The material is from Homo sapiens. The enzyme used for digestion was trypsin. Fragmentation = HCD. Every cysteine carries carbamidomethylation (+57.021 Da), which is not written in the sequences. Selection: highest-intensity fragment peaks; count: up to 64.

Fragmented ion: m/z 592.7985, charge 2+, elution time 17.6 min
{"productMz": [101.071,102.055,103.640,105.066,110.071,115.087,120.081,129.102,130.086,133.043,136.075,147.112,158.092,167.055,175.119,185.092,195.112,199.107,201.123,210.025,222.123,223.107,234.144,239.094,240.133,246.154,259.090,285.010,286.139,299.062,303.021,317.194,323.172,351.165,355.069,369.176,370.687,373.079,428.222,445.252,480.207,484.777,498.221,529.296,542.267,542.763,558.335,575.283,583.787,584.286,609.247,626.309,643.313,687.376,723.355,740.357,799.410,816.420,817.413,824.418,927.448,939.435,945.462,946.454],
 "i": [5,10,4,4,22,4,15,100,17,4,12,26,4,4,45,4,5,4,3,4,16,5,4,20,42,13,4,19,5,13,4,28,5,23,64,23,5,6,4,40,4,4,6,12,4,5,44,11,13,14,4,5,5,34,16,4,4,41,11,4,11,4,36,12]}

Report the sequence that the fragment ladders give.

Precursor at m/z 592.7985 and 2+, hence neutral mass 1183.582 Da.

Take water plus a proton (19.018) as the start and read the y series from the C-terminus:
y1 175.119: +156.101 = R
y2 246.154: +71.035 = A
y3 317.194: +71.040 = A
y4 445.252: +128.058 = Q
y5 558.335: +113.083 = L/I
y6 687.376: +129.041 = E
y7 816.420: +129.044 = E
y8 945.462: +129.042 = E
Remainder from the last y ion to MH+: 239.13 = unidentified residues

b series (read from the N-terminus; start 1.007, a proton):
b ion 240.133: +239.126 = unidentified residues
b ion 369.176: +129.043 = E
b ion 498.221: +129.045 = E
b ion 939.435: +441.214 = unidentified residues
From: last b ion; to: whole peptide (MH+ - H2O); difference: 227.14 = possibly A + R, or K + V, or L/I + N, or Q + V

These singly charged ions give only part of the sequence: {239.126}EEELQAAR. L is written for L/I.

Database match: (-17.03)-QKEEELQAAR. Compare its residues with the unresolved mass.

(-17.03)-QK accounts for the 239.126 gap (calc. 239.127).
Calculated mass 1183.583 Da; observed 1183.582 Da.

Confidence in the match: near certain
Fragment annotation:
101.071	Imm-Q
102.055	Imm-E
158.092	y1-NH3
175.119	y1
222.123	b2-H2O
223.107	b2-NH3
240.133	b2
246.154	y2
259.090	internal EE
317.194	y3
351.165	b3-H2O
369.176	b3
428.222	y4-NH3
445.252	y4
480.207	b4-H2O
498.221	b4
558.335	y5
583.787	parent-H2O^2
584.286	parent-NH3^2
609.247	b5-H2O
687.376	y6
816.420	y7
927.448	y8-H2O
939.435	b8
945.462	y8